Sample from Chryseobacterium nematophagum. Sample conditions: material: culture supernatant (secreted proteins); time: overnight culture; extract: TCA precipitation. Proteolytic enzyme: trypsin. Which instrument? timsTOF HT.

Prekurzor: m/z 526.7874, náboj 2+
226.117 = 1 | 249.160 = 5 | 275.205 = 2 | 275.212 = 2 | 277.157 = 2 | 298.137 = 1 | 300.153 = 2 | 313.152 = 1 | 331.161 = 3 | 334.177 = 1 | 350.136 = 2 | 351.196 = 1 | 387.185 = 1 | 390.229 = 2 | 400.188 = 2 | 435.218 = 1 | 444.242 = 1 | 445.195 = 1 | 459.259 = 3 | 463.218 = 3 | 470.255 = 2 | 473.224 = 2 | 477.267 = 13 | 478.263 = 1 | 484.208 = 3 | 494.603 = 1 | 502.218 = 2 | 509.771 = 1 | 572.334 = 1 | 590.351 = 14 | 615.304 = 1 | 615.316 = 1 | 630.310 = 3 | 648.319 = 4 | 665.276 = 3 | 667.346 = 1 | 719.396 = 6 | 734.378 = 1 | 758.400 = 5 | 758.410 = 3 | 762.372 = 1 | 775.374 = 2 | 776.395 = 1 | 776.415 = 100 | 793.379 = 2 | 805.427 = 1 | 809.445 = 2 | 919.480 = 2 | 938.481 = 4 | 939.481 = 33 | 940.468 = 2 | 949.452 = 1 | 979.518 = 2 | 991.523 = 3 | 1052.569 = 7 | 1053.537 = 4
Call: LYGEISDKK (0.99)
Modified residues: none
Chemical formula: C47H77N11O16
Mass error: +5.0 ppm
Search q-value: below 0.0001
Observed mass: 1051.560 Da
Fragment matches:
| m/z | ion |
|---|---|
| 275.205 | y_2 |
| 390.229 | y_3 |
| 477.267 | y_4 |
| 590.351 | y_5 |
| 719.396 | y_6 |
| 776.415 | y_7 |
| 939.481 | y_8 |
| 277.157 | b_2 |
| 334.177 | b_3 |
| 463.218 | b_4 |
| 459.259 | y_4-H2O |
| 572.334 | y_5-H2O |
| 351.196 | y_6-H2O++ |
| 758.400 | y_7-H2O |
| 249.160 | a_2 |
| 1052.569 | precursor |
| 300.153 | GEI internal |
| 313.152 | SDK-H2O internal |
| 331.161 | SDK internal |
| 350.136 | YGE internal |
| 387.185 | GEIS internal |
| 445.195 | EISD internal |